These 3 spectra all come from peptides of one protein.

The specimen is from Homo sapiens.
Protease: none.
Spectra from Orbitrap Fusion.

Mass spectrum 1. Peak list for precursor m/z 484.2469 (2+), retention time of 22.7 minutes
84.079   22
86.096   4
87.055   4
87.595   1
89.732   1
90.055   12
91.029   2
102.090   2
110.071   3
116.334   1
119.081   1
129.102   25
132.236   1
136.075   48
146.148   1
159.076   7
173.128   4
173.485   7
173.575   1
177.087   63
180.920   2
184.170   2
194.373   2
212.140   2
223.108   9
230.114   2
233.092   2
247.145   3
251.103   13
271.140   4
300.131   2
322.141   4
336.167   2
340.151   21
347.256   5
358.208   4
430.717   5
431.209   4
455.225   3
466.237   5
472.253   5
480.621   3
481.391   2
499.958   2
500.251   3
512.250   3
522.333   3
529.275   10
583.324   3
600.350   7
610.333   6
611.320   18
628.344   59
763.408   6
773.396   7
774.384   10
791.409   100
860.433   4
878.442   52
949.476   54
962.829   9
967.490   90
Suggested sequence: KTQNGVYSA
Confidence: very strong, 99%
Explained peaks:
90.055 → y1
177.087 → y2
340.151 → y3
358.208 → b3
472.253 → b4
529.275 → b5
628.344 → b6
791.409 → b7
878.442 → b8
159.076 → y2-H2O
322.141 → y3-H2O
212.140 → b2-H2O
455.225 → b4-NH3
512.250 → b5-NH3
610.333 → b6-H2O
611.320 → b6-NH3
773.396 → b7-H2O
774.384 → b7-NH3
860.433 → b8-H2O
430.717 → b8-H2O++
431.209 → b8-NH3++
600.350 → a6
763.408 → a7
967.490 → parent
223.108 → int YS-CO
230.114 → int TQ
233.092 → int YS-H2O
251.103 → int YS
271.140 → int NGV
300.131 → int QNG
87.055 → immonium N
136.075 → immonium Y

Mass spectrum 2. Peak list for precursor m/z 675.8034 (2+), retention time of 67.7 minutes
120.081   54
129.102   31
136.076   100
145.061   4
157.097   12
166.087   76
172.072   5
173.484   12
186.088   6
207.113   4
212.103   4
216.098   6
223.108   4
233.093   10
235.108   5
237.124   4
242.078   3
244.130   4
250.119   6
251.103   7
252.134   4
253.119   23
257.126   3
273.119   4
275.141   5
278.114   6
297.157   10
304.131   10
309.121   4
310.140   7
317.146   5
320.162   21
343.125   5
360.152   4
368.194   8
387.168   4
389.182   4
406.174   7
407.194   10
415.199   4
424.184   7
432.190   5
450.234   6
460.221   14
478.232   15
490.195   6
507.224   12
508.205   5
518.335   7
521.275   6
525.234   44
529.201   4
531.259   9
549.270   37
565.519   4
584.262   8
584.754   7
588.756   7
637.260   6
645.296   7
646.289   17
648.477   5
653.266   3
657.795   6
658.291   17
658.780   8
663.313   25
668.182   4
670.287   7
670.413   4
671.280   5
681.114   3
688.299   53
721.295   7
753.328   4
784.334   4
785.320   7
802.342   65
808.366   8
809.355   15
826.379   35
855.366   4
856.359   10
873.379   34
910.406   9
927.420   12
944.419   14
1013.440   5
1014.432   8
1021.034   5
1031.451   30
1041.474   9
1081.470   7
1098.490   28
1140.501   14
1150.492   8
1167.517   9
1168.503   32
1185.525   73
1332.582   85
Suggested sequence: GVYSAANYTNGSF
Confidence: very strong, 99%
Explained peaks:
166.087 → y1
253.119 → y2
310.140 → y3
424.184 → y4
525.234 → y5
688.299 → y6
802.342 → y7
873.379 → y8
944.419 → y9
1031.451 → y10
157.097 → b2
320.162 → b3
407.194 → b4
478.232 → b5
549.270 → b6
663.313 → b7
826.379 → b8
927.420 → b9
1041.474 → b10
1098.490 → b11
1185.525 → b12
235.108 → y2-H2O
406.174 → y4-H2O
507.224 → y5-H2O
508.205 → y5-NH3
670.287 → y6-H2O
671.280 → y6-NH3
784.334 → y7-H2O
785.320 → y7-NH3
855.366 → y8-H2O
856.359 → y8-NH3
1013.440 → y10-H2O
1014.432 → y10-NH3
389.182 → b4-H2O
460.221 → b5-H2O
531.259 → b6-H2O
645.296 → b7-H2O
646.289 → b7-NH3
808.366 → b8-H2O
809.355 → b8-NH3
910.406 → b9-NH3
1081.470 → b11-NH3
1167.517 → b12-H2O
1168.503 → b12-NH3
129.102 → a2
450.234 → a5
521.275 → a6
145.061 → int GS
172.072 → int NG
186.088 → int AN
216.098 → int TN
223.108 → int YS-CO
233.093 → int YS-H2O
250.119 → int NY-CO
251.103 → int YS
257.126 → int AAN
273.119 → int TNG
278.114 → int NY
360.152 → int TNGS
120.081 → immonium F
136.076 → immonium Y

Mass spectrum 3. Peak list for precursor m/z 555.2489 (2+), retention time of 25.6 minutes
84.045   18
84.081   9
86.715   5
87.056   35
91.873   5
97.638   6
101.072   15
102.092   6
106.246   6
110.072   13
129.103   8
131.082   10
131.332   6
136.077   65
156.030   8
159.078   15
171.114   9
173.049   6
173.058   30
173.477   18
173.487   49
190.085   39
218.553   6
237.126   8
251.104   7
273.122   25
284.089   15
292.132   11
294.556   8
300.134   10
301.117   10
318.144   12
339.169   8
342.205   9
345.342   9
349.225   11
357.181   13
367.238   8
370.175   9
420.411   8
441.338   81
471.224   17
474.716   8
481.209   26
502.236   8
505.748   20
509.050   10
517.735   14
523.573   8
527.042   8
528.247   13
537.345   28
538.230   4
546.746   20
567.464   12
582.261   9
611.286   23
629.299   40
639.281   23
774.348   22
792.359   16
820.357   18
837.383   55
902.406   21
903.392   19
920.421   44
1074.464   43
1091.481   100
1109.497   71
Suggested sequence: TGNPTGTYQNG
Confidence: very strong, 99%
Explained peaks:
190.085 → y2
318.144 → y3
481.209 → y4
582.261 → y5
639.281 → y6
837.383 → y8
159.078 → b2
273.122 → b3
370.175 → b4
471.224 → b5
528.247 → b6
629.299 → b7
792.359 → b8
920.421 → b9
173.058 → y2-NH3
300.134 → y3-H2O
301.117 → y3-NH3
820.357 → y8-NH3
611.286 → b7-H2O
774.348 → b8-H2O
902.406 → b9-H2O
903.392 → b9-NH3
131.082 → a2
1109.497 → parent
292.132 → int YQ
357.181 → int PTGT
84.045 → immonium Q-NH3
87.056 → immonium N
101.072 → immonium Q
136.077 → immonium Y

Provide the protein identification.
Probable ATP-dependent RNA helicase DDX5 (DDX5, P17844).

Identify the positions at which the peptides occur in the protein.
KTQNGVYSA (529-537), GVYSAANYTNGSF (533-545), TGNPTGTYQNG (560-570).

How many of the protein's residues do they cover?
A total of 28 of 614 residues (5%).